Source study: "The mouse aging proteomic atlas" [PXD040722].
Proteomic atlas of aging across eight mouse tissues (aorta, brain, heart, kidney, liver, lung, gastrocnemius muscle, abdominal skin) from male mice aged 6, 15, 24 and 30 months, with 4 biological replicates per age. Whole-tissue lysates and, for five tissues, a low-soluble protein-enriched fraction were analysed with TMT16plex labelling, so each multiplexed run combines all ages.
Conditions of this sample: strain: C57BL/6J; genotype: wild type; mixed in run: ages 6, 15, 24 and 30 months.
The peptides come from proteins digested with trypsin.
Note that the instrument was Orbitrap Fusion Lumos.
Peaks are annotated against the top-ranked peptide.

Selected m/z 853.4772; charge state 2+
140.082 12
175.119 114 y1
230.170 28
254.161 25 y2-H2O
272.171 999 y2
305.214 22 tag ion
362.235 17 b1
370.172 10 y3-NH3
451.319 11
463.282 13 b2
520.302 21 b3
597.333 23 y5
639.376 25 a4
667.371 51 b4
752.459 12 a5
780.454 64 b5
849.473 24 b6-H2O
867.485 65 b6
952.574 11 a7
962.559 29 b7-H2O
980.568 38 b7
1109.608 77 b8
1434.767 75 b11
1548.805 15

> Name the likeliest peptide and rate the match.
(tmtpro)-GTGFLSIEPLDPR 99%

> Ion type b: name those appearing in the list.
b1, b2, b3, b4, b5, b6, b7, b8 and b11.

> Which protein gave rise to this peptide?
Complement C4-A (C4a, A0AAQ4VMX2), residues 466 to 478; the same sequence is also encoded elsewhere (other genes: 7).

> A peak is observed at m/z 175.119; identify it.
The identity of the m/z 175.119 peak is y1: the last residue (R), charge 1+.

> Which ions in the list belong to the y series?
y1, y2 and y5.